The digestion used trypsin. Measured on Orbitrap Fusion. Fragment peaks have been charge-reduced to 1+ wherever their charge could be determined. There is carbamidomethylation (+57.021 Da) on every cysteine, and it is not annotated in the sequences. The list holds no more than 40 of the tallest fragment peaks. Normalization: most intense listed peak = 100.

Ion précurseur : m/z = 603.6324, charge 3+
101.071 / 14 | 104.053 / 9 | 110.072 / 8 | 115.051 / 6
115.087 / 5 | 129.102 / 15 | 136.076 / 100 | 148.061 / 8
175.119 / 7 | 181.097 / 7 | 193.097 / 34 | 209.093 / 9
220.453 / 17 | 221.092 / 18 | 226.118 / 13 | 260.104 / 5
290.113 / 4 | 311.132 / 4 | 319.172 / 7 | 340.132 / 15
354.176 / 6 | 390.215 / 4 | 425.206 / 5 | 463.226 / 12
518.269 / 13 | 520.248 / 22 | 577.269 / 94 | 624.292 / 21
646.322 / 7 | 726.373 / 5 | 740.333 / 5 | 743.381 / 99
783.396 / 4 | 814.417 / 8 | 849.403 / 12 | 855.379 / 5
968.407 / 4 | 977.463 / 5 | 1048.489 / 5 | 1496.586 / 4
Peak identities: {"101.07": "imm(Q)", "104.05": "imm(M)", "175.12": "y1", "209.09": "b2-H2O", "340.13": "b3-H2O", "354.18": "int PQQ", "425.21": "b7-H2O 2+", "463.23": "y8-NH3 2+", "518.27": "y4", "624.29": "b5-H2O", "646.32": "y5", "726.37": "y12 2+", "743.38": "y6", "814.42": "y7", "849.40": "b7-H2O", "977.46": "b8-H2O"}
Leading candidate: EPMQRPQQAPQQQSR [99%]
Mods: none
Molecular formula: C73H121N27O25S
Calculated mass: 1807.8748 Da
Matched intensity: 38%
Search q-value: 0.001
Observed mass: 1807.875 Da
Order not shown by the fragments: E1-M3, Q4-Q8, Q12-S14